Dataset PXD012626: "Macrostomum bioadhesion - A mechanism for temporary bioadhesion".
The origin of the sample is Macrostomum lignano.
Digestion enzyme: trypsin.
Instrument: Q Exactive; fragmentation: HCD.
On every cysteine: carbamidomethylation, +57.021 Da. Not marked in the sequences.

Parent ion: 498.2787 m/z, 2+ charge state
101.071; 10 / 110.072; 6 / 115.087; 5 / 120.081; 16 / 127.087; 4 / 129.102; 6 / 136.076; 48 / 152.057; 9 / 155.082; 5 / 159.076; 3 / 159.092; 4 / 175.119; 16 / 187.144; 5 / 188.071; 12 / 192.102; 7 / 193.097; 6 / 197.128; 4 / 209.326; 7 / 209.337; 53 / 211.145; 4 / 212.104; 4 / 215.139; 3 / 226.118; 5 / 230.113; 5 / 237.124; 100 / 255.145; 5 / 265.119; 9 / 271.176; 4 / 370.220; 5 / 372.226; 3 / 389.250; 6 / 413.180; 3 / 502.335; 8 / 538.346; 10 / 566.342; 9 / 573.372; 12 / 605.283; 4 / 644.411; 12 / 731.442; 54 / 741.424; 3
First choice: TYSAALTLR (prob. 99%)
Mods: none
Error: -1.9 ppm
Share of listed intensity explained: 60%
Observed mass: 994.543 Da
Termini: one end was not made by the enzyme
Order taken from the database: T1-Y2, T7-L8
Explained peaks: 175.119 (y1), 389.250 (y3), 502.335 (y4), 573.372 (y5), 644.411 (y6), 731.442 (y7), 265.119 (b2), 271.176 (y2-NH3), 372.226 (y3-NH3), 237.124 (a2), 159.076 (internal SA), 187.144 (internal LT-CO), 197.128 (internal LT-H2O), 212.104 (internal SAA-H2O), 215.139 (internal LT), 230.113 (internal SAA), 136.076 (imm(Y))